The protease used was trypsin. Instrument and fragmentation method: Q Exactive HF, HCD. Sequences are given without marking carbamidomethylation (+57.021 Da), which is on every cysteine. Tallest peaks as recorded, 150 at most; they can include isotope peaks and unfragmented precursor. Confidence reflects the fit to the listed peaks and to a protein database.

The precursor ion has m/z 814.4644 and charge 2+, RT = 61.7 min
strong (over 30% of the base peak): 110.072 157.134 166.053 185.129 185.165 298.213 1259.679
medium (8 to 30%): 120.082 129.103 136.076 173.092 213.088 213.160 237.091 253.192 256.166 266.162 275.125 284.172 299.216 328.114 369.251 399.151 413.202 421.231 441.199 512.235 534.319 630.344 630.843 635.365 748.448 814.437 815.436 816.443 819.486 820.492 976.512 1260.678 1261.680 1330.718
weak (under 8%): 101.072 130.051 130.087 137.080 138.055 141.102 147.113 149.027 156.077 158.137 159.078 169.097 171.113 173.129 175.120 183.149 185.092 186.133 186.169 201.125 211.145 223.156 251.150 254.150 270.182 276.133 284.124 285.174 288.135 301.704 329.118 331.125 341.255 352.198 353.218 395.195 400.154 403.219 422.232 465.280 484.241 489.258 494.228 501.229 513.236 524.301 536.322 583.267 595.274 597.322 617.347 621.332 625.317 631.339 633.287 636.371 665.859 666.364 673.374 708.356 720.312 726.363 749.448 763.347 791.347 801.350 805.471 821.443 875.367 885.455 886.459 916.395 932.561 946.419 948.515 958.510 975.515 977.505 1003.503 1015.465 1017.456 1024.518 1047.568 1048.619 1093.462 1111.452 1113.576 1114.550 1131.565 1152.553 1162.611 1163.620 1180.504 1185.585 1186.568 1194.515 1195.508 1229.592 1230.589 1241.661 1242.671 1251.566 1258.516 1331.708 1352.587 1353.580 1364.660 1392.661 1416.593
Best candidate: IAIAPDDIAITLHHK (prob. 0.99)
Mods: none
Calculated mass: 1626.9093 Da
Cleavages seen: 12 of 14
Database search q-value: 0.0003
Precursor neutral mass: 1626.914 Da
Stretches of unproven order: I1-A2, P5-D6
Fragment assignments:
110.072: immonium H
129.103: y1-H2O+
130.087: y1-NH3+
141.102: internal AP-CO
147.113: y1+
157.134: a2+
158.137: a2+ M+1
169.097: internal AP
185.092: internal PD-CO
185.129: b2+
186.133: b2+ M+1
213.088: internal PD
223.156: internal LH-CO
251.150: internal LH
256.166: internal AIA
266.162: y2-H2O+
275.125: internal HH
284.124: internal APD
284.172: y2+
285.174: y2+ M+1
298.213: b3+
299.216: b3+ M+1
328.114: internal PDD
329.118: internal PDD M+1
341.255: a4+
352.198: internal TLH
353.218: internal AIAP
369.251: b4+
399.151: internal APDD
400.154: internal APDD M+1
403.219: y3-H2O+
421.231: y3+
422.232: y3+ M+1
441.199: internal PDDI
465.280: internal ITLH
489.258: internal TLHH
512.235: internal PDDIA
513.236: internal PDDIA M+1
524.301: y9++
534.319: y4+
617.347: y5-H2O+
621.332: y11-H2O++
625.317: internal PDDIAI
630.344: y11++
630.843: y11++ M+1
631.339: y11++ M+2
635.365: y5+
636.371: y5+ M+1
665.859: y12++
666.364: y12++ M+1
748.448: y6+
749.448: y6+ M+1
819.486: y7+
820.492: y7+ M+1
932.561: y8+
1241.661: y11-H2O+
1242.671: y11-H2O+ M+1
1259.679: y11+
1260.678: y11+ M+1
1261.680: y11+ M+2
1330.718: y12+